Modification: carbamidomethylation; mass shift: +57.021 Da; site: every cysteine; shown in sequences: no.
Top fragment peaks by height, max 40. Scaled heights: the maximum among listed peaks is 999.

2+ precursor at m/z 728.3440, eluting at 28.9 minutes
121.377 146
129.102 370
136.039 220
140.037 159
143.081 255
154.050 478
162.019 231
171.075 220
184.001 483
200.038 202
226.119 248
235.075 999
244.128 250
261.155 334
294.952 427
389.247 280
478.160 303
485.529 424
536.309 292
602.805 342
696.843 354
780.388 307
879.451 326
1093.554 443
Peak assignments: y1-H2O = 129.102 | b2-CH4SO = 171.075 | b2 = 235.075 | y2-NH3 = 244.128 | y2 = 261.155 | y3 = 389.247 | b4 = 478.160 | y4 = 536.309 | y6 = 780.388 | y7 = 879.451 | y9 = 1093.554
Match: SM[+15.9949]QDVVEDFKNK (prob. 99%)
Molecular formula: C61H98N16O23S | Monoisotopic mass: 1454.6711 Da | Cleavages seen: 8 of 11 | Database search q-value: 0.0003 | Protein: Keratin, type II cytoskeletal 7 (KRT7, P08729) | Residues: 168-179 | Measured neutral mass: 1454.673 Da | Order not fixed by the main ion series: S1-M2, E7-D8, N11-K12

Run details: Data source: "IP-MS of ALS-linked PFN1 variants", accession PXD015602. The biological material was derived from Homo sapiens. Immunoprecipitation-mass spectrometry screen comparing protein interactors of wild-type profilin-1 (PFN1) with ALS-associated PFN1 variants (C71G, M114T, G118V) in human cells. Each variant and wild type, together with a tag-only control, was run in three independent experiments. The sample: extract: immunoprecipitation of PFN1. For digestion, trypsin was used. How were the spectra acquired? On Q Exactive, using HCD.